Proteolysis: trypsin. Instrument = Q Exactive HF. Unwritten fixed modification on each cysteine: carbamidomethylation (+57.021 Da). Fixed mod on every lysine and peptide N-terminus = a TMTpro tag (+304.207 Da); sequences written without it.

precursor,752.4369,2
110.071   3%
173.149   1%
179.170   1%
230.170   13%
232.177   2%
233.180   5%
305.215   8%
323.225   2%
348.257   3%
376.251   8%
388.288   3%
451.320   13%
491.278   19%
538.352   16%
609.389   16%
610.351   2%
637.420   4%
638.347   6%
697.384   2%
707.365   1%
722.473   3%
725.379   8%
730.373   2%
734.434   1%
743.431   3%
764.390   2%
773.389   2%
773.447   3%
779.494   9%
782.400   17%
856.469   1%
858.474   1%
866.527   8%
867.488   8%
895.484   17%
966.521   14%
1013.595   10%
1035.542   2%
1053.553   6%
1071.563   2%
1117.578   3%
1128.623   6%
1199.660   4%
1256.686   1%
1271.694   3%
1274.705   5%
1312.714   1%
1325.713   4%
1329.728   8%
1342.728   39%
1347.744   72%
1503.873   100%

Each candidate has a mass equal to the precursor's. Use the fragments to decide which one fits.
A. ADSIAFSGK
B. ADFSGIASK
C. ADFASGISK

B = ADFSGIASK.

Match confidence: 99%
Assigned peaks: 305.215 (intact tag), 348.257 (a1), 376.251 (b1), 451.320 (y1), 491.278 (b2), 538.352 (y2), 609.389 (y3), 610.351 (a3), 638.347 (b3), 697.384 (a4), 707.365 (b4-H2O), 722.473 (y4), 725.379 (b4), 743.431 (precursor-H2O²⁺), 764.390 (b5-H2O), 779.494 (y5), 782.400 (b5), 866.527 (y6), 867.488 (a6), 895.484 (b6), 966.521 (b7), 1013.595 (y7), 1035.542 (b8-H2O), 1053.553 (b8), 1128.623 (y8), 1503.873 (precursor)